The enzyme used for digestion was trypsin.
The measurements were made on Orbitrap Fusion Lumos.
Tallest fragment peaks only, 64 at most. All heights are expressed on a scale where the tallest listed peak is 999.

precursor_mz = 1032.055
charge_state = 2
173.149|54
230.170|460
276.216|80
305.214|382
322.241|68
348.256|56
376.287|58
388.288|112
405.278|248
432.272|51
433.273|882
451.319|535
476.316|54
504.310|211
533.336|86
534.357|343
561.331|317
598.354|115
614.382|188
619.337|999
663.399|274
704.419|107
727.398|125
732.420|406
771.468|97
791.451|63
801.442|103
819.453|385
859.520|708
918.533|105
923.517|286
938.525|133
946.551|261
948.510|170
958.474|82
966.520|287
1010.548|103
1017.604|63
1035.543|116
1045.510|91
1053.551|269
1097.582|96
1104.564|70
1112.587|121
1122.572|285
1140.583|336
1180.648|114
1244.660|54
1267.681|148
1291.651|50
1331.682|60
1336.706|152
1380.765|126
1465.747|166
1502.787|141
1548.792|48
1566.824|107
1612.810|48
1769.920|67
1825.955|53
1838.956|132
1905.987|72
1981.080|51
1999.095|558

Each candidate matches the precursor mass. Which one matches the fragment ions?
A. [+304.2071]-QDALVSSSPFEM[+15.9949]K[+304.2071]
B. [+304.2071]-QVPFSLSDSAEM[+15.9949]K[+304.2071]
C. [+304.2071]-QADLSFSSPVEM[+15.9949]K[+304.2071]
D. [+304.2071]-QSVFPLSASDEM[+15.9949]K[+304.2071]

Candidate C.

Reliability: 99%
What each peak is:
305.214,tag ion
405.278,a1
433.273,b1
451.319,y1
476.316,a2
504.310,b2
534.357,y2-64
598.354,y2
619.337,b3
663.399,y3-64
727.398,y3
732.420,b4
801.442,b5-18
819.453,b5
859.520,y5-64
923.517,y5
938.525,a6
946.551,y6-64
948.510,b6-18
966.520,b6
1010.548,y6
1035.543,b7-18
1053.551,b7
1097.582,y7
1112.587,a8
1122.572,b8-18
1140.583,b8
1180.648,y8-64
1244.660,y8
1267.681,y9-64
1331.682,y9
1336.706,b10
1380.765,y10-64
1465.747,b11
1548.792,b12-64
1566.824,y12-64